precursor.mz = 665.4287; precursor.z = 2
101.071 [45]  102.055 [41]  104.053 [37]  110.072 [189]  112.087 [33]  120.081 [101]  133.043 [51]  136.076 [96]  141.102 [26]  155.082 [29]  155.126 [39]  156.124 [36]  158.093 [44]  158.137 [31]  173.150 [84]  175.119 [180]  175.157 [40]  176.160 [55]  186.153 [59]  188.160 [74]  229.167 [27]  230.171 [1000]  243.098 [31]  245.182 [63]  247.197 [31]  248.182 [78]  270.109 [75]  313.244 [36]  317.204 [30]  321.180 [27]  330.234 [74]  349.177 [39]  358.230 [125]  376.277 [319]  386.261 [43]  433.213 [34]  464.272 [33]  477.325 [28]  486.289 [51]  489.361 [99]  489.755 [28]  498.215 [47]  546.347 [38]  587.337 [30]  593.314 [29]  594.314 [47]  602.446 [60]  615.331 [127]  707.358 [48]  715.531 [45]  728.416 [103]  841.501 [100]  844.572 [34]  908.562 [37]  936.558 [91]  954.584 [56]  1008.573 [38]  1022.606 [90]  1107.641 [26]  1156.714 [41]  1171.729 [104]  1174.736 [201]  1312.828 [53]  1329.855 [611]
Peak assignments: [(376.277, "y1 +K[TMT6plex]"), (489.361, "y2 +L"), (602.446, "y3 +L"), (715.531, "y4 +L"), (844.572, "y5 +E"), (358.230, "b1 +[TMT6plex]-Q"), (486.289, "b2 +Q"), (615.331, "b3 +E"), (728.416, "b4 +L"), (841.501, "b5 +L"), (954.584, "b6 +L"), (330.234, "a1"), (587.337, "a3"), (1329.855, "precursor"), (101.071, "Q immonium"), (102.055, "E immonium"), (230.171, "cleaved tag")]
Suggested sequence: [TMT6plex]-QQELLLK[TMT6plex], 0.99
Theoretical neutral mass: 1328.8433 Da; Precursor error: -0.4 ppm; Explained intensity: 52%; Bond coverage: 6 of 6; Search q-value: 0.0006; Neutral mass: 1328.843 Da; Residues the ladder does not order: none

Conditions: The sample material stems from Homo sapiens. Sample conditions: strain: iPSC line with NKX2-1 GFP and SFTPC tdTomato reporters; material: iPSC-derived alveolar epithelial type 2 cells; genotype: doxycycline-inducible KRAS G12D in AAVS1; extract: whole proteome; tmt mix: doxycycline vs vehicle. Proteolysis was carried out with trypsin. Spectra were acquired on Q Exactive HF-X. Processing: isotope clusters collapsed and converted to charge 1; other peaks left as measured.